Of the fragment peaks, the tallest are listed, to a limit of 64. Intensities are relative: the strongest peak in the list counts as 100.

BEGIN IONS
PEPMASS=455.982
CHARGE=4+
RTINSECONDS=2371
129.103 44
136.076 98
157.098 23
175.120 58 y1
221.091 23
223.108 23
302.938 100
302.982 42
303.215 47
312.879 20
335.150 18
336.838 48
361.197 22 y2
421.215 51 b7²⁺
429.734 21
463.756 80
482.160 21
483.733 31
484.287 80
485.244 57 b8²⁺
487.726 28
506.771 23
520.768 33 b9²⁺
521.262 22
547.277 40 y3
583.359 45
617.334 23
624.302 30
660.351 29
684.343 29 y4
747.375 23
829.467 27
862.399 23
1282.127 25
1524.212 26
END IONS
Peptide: RRAEQEAQAPHWWR - 0.99
PTMs: none
Formula: C80H117N29O21
Theoretical neutral mass: 1819.8979 Da
Protein: Large ribosomal subunit protein mL38 (MRPL38, Q96DV4)
Residues: 59-72
Protein's organism: Homo sapiens

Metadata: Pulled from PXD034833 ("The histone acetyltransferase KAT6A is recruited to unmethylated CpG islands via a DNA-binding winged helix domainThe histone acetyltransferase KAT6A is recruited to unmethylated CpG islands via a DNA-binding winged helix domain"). Sample from Homo sapiens. Affinity purification–mass spectrometry to identify interaction partners of the histone acetyltransferase KAT6A. FLAG-HA-tagged wild-type KAT6A, a winged helix WH1 KQ-AA DNA-binding mutant and a FLAG-HA-GFP control were stably expressed in HEK293 cells and immunoprecipitated, in biological triplicates. The sample: strain: HEK293; material: cells; extract: FLAG immunoprecipitation. The proteins had been digested by trypsin. Instrument and fragmentation method: Q Exactive HF, HCD.